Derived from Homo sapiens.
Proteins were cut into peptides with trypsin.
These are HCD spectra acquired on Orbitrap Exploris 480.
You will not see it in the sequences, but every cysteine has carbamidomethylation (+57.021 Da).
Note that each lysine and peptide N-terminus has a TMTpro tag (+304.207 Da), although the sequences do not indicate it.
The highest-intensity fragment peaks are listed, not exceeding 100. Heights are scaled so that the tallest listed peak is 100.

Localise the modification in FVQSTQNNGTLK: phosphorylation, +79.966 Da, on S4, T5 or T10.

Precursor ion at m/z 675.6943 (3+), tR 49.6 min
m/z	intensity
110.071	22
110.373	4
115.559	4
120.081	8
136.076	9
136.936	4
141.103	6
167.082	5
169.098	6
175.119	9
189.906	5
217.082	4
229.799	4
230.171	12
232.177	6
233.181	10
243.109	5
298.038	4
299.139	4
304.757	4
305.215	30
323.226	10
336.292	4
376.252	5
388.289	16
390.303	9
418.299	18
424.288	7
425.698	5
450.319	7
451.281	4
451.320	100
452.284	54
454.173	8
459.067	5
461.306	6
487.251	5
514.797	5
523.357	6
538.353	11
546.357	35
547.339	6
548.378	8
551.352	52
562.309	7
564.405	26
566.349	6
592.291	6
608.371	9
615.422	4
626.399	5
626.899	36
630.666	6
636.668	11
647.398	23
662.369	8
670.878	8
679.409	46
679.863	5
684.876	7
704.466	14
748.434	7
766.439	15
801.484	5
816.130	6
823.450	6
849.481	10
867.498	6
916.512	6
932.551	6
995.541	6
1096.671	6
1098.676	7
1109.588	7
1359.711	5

The assignment to T10 agrees with b5 at 867.498, b6 at 995.541 and b7 at 1109.588, while the assignment to T5 does not. A fit to b4 at 766.439, b5 at 867.498 and b7 at 1109.588 is obtained with T10 and not with S4. The modification is placed on T10, which gives FVQSTQNNGT(ph)LK.

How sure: secure, 99%
Explained peaks:
y1 +K	451.320
y2 +L	564.405
b1 +F	452.284
b2 +V	551.352
b3 +Q	679.409
b4 +S	766.439
b5 +T	867.498
b6 +Q	995.541
b7 +N	1109.588
y4-H3PO4	704.466
y6-H3PO4	932.551
b4-H2O	748.434
b5-H2O	849.481
a1	424.288
a2	523.357
int. QN	243.109
F immonium	120.081
whole tag	305.215